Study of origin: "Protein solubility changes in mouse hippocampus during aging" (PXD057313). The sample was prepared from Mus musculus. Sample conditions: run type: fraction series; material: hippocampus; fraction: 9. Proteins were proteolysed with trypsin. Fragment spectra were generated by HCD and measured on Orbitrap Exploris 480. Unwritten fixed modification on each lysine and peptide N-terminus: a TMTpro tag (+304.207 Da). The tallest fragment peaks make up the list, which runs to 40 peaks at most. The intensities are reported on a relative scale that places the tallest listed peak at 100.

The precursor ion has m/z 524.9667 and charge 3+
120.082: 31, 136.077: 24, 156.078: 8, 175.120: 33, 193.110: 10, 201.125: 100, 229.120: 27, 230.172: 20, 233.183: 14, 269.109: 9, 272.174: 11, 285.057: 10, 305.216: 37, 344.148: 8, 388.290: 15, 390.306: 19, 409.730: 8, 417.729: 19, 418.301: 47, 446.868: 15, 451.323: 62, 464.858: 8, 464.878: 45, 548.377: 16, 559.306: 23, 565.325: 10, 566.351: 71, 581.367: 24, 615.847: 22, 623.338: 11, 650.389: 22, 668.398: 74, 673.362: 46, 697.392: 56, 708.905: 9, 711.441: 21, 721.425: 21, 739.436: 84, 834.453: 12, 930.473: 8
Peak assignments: 451.323 is y1 +K, 566.351 is y2 +D, 697.392 is y3 +M, 834.453 is y4 +H, 417.729 is y4++, 418.301 is b1 +I, 581.367 is b2 +Y, 668.398 is b3 +S, 739.436 is b4 +A, 650.389 is b3-H2O, 721.425 is b4-H2O, 390.306 is a1, 711.441 is a4, 269.109 is int(HM), 136.077 is imm(Y), 305.216 is tag ion
Sequence: IYSAHMDK [confident]
Theoretical neutral mass: 1571.8627 Da | Error: +9.9 ppm | Matched intensity: 54% | Bonds covered: 7 of 7 | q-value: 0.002 | From protein: Low-density lipoprotein receptor-related protein 8 (Lrp8, Q924X6) | Protein positions: 507-514 | Species: Mus musculus